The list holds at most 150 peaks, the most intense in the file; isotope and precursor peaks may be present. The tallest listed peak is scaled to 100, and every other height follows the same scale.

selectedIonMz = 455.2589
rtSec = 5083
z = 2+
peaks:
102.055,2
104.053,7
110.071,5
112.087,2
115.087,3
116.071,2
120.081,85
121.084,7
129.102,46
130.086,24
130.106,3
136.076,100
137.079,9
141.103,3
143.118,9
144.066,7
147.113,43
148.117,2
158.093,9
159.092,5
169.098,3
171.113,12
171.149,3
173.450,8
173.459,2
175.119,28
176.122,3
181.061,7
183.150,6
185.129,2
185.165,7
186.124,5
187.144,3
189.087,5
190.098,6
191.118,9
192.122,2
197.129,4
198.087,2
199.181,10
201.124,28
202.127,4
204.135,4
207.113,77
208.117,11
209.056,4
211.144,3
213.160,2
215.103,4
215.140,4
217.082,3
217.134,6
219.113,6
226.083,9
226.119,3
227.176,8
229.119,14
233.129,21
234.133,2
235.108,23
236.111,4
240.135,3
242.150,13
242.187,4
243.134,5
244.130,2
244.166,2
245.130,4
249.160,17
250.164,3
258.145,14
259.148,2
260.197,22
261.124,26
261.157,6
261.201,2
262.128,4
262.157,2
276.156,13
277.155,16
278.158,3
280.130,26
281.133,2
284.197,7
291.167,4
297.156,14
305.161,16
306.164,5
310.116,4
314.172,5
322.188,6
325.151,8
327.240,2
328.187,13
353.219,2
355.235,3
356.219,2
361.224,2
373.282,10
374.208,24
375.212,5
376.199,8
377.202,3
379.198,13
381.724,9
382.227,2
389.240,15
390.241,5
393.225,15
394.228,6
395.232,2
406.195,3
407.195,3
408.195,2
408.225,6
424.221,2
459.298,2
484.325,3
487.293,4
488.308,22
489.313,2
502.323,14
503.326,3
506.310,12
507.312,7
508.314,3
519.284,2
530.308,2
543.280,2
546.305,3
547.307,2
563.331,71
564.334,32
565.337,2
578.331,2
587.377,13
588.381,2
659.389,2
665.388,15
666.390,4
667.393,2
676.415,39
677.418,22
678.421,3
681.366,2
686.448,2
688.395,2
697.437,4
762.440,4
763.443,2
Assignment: FPYLLEK
Confidence: 0.99
Alternative assignments: none
Theoretical neutral mass: 908.5008 Da; Error: +2.7 ppm; Bonds covered: 6 of 6; Protein match: Type I site-specific deoxyribonuclease, HsdR family (hsdR, D5RDS3); Residues: 415-421; Measured neutral mass: 908.503 Da
Matched peaks: [(102.06, "immonium E"), (120.08, "immonium F"), (121.08, "immonium F M+1"), (129.10, "y1-H2O"), (130.09, "y1-NH3"), (130.11, "y1-H2O M+1"), (136.08, "immonium Y"), (137.08, "immonium Y M+1"), (147.11, "y1"), (148.12, "y1 M+1"), (217.13, "a2"), (245.13, "b2"), (258.15, "y2-H2O"), (259.15, "y2-H2O M+1"), (276.16, "y2"), (356.22, "int LLE"), (374.21, "int PYL"), (375.21, "int PYL M+1"), (381.72, "y6++"), (382.23, "y6++ M+1"), (389.24, "y3"), (390.24, "int YLL"), (487.29, "int PYLL"), (502.32, "y4"), (503.33, "y4 M+1"), (519.28, "int YLLE"), (665.39, "y5"), (666.39, "y5 M+1"), (667.39, "y5 M+2"), (762.44, "y6"), (763.44, "y6 M+1")]

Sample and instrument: The sample under study is from Fusobacterium nucleatum subsp. nucleatum ATCC 23726. Recorded for this sample: strain: ATCC 23726; material: cells; genome: NZ_CP028109.1. Enzyme: trypsin. Fragment spectra were generated by HCD and measured on Orbitrap Fusion.